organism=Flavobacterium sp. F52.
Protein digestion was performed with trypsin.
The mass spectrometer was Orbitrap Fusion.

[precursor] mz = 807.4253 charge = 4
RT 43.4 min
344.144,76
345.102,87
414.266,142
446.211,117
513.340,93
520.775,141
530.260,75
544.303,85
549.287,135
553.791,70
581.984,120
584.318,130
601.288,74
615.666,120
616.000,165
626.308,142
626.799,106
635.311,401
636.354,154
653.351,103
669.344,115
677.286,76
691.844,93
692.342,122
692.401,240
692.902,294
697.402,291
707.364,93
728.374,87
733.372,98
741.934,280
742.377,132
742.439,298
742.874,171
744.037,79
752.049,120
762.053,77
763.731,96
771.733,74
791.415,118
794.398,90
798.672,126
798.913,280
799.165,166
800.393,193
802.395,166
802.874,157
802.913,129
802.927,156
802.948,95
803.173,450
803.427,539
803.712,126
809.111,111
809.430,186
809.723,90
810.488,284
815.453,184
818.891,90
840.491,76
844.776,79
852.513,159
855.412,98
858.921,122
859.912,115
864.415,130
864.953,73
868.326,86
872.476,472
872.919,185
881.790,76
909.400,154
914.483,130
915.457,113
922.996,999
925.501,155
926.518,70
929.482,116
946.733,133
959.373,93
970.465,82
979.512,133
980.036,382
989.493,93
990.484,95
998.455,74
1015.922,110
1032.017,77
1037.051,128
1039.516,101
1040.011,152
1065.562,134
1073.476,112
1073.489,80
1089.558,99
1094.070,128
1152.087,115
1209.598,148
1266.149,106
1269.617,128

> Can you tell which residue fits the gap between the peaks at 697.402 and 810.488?
Here the gap is 113.086, a match for leucine or isoleucine (L/I) with its residue mass of 113.084.

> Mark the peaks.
{"y4": 414.266, "y5": 513.340, "y8": 852.513, "y14(2+)": 815.453, "y15(2+)": 872.476, "y15(3+)": 581.984, "y16(2+)": 922.996, "y16(3+)": 615.666, "y17(3+)": 653.351, "y18(2+)": 1037.051, "y19(2+)": 1065.562, "y20(2+)": 1094.070, "y24(3+)": 881.790, "b5": 584.318, "b6": 697.402, "b7": 810.488, "b8": 925.501, "b9(2+)": 520.775, "b10(2+)": 549.287, "b12": 1269.617, "b12(2+)": 635.311, "b13(2+)": 691.844, "b14(2+)": 742.377, "y16-NH3(2+)": 914.483, "b12-H2O(2+)": 626.308, "b12-NH3(2+)": 626.799, "b14-H2O(2+)": 733.372, "precursor-H2O(4+)": 802.927, "precursor-NH3(4+)": 803.173, "internal LDD": 344.144, "internal DDGG": 345.102, "y16(3+) M+1": 616.000, "b13(2+) M+1": 692.342, "b14(2+) M+1": 742.874, "precursor-NH3(4+) M+1": 803.427}

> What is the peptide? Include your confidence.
{"KPLNMILDDGGDLTNMVIDRYPELVPGIK": "99%"}

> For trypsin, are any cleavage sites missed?
1 (after R20).

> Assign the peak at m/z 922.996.
The peak at m/z 922.996 is y16(2+): the last 16 residues (TNMVIDRYPELVPGIK), charge 2+.

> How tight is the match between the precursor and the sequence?
The m/z should be 807.4267 in theory, so the error is -1.8 ppm.